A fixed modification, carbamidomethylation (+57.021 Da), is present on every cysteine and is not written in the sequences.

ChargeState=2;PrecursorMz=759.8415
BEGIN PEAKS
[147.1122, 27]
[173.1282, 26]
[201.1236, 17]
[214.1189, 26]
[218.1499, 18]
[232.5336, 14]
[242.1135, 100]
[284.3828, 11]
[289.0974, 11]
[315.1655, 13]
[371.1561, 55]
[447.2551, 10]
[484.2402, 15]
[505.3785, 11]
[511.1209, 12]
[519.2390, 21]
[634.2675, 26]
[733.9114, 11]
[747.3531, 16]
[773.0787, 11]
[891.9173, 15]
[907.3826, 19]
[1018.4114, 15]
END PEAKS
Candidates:
1. [Formyl]-NVELQCLDADDAK (0.90)
Modified residues: formylation on the N-terminus
Elemental formula: C61H99N17O26S
Bond coverage: 9 of 12
Organism: Homo sapiens
Neutral mass: 1517.668 Da
Residues whose order the peaks leave open: N1-V2, A9-D11
Assignments:
ion	m/z
y1	147.1122
y2-NH3	201.1236
a2	214.1189
y2	218.1499
b2	242.1135
internal QC	289.0974
y3-H2O	315.1655
b3	371.1561
b4	484.2402
y5	519.2390
y6	634.2675
y7	747.3531
y8	907.3826
y9-NH3	1018.4114

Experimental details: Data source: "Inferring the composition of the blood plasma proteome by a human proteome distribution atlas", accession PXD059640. Species of origin: Homo sapiens. Digestion protease: trypsin. Which instrument and fragmentation? Q Exactive and HCD.